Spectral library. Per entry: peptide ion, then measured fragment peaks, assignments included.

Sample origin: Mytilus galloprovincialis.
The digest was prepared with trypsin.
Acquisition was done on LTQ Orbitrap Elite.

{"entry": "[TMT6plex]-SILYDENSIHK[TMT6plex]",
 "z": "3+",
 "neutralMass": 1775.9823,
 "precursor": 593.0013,
 "peaks": [[102.055, 0.109, "imm(E)"], [110.071, 0.558, "imm(H)"], [136.076, 0.291, "imm(Y)"], [230.170, 0.729, "cleaved tag"], [251.248, 0.783], [253.241, 0.734], [255.248, 0.074], [257.255, 0.938], [259.274, 1.000], [279.097, 0.086, "internal-YD"], [317.202, 0.171, "b1"], [356.208, 0.064], [376.275, 0.874, "y1"], [402.292, 0.085, "a2"], [430.286, 0.447, "b2"], [496.267, 0.060], [513.334, 0.849, "y2"], [543.371, 0.662, "b3"], [626.416, 0.098, "y3"], [652.839, 0.062], [706.433, 0.301, "b4"], [713.447, 0.084, "y4"], [809.894, 0.061], [821.459, 0.874, "b5"], [827.488, 0.093, "y5"], [880.634, 0.065], [922.505, 0.070, "a6"], [950.501, 0.571, "b6"], [1019.529, 0.062], [1037.800, 0.077], [1064.548, 0.209, "b7"], [1123.581, 0.103, "a8"], [1133.562, 0.162, "b8-H2O"], [1151.575, 0.107, "b8"], [1347.412, 0.078], [1347.692, 0.060], [1431.394, 0.071], [1473.348, 0.060], [1751.992, 0.096], [1788.987, 0.067]]}
Estimated probability: 99%

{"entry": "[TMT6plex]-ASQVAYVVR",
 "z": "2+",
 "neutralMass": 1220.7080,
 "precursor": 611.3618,
 "peaks": [[136.075, 0.374, "imm(Y)"], [158.092, 0.057, "y1-NH3"], [175.119, 0.409, "y1"], [204.134, 0.081], [230.170, 0.549, "cleaved tag"], [251.247, 1.000], [253.242, 0.848], [253.253, 0.074], [257.161, 0.101, "y2-NH3"], [257.255, 0.878], [261.268, 0.775], [273.212, 0.144, "a1"], [301.207, 0.090, "b1"], [305.181, 0.074], [315.165, 0.084, "internal-SQV"], [360.244, 0.064, "a2"], [386.202, 0.058, "internal-SQVA"], [388.239, 0.105, "b2"], [402.235, 0.128], [516.297, 0.385, "b3"], [558.345, 0.343], [587.368, 0.092, "a4"], [607.353, 0.107, "y5"], [615.366, 0.370, "b4"], [658.407, 0.063, "a5"], [686.403, 0.730, "b5"], [693.411, 0.156], [706.423, 0.074, "y6"], [721.409, 0.292], [821.469, 0.104, "a6"], [834.478, 0.113, "y7"], [849.465, 0.484, "b6"], [921.516, 0.290, "y8"], [948.537, 0.119, "b7"], [992.551, 0.285], [1047.570, 0.056], [1063.593, 0.197], [1064.591, 0.860], [1066.595, 0.854], [1221.710, 0.194, "p"]]}
Estimated probability: 99%